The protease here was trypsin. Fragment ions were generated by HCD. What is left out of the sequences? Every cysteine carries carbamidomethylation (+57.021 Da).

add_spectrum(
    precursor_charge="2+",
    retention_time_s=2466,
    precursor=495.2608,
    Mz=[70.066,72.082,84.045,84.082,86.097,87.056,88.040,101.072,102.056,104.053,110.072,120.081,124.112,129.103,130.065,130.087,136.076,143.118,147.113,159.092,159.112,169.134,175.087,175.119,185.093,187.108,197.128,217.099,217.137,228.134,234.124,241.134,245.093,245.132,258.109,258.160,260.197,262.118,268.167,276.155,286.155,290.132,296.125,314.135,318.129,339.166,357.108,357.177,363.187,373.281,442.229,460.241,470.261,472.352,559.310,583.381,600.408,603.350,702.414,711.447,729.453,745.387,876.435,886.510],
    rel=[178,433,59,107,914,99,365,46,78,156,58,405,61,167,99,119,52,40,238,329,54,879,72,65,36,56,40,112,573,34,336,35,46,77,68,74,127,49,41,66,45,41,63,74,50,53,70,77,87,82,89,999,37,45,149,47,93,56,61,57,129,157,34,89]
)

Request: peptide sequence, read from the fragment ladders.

Neutral mass 988.507 Da (precursor m/z 495.2608, 2+).

In the y series, reading runs from the C-terminus and begins at water plus a proton (19.018):
y1 147.113: +128.095 = K
y2 276.155: +129.042 = E
y3 363.187: +87.032 = S
y4 460.241: +97.054 = P
y5 559.310: +99.069 = V
y6 745.387: +186.077 = W
y7 876.435: +131.048 = M
From: last y ion; to: whole peptide (MH+); difference: 113.08 = L/I

The matched sequence, LMWVPSEK, has a theoretical mass of 988.505 Da. These steps cannot tell L from I.

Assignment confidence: 99%
Peak annotations: 460.241 [y4], 86.097 [imm. L/I], 169.134 [int(VP-28)], 217.137 [a2], 72.082 [imm. V], 159.092 [imm. W], 147.113 [y1], 70.066 [imm. P], 129.103 [y1-18], 745.387 [y6], 104.053 [imm. M], 559.310 [y5], 130.087 [y1-17], 84.082 [imm. K-17], 442.229 [y4-18], 363.187 [y3], 102.056 [imm. E], 245.132 [b2], 258.160 [int(WV-28)], 314.135 [int(PSE)], 276.155 [y2], 296.125 [int(PSE-18)], 84.045 [imm. E-18], 318.129 [int(MW)], 286.155 [int(WV)], 290.132 [int(MW-28)], 197.128 [int(VP)], 185.093 [int(PS)], 876.435 [y7]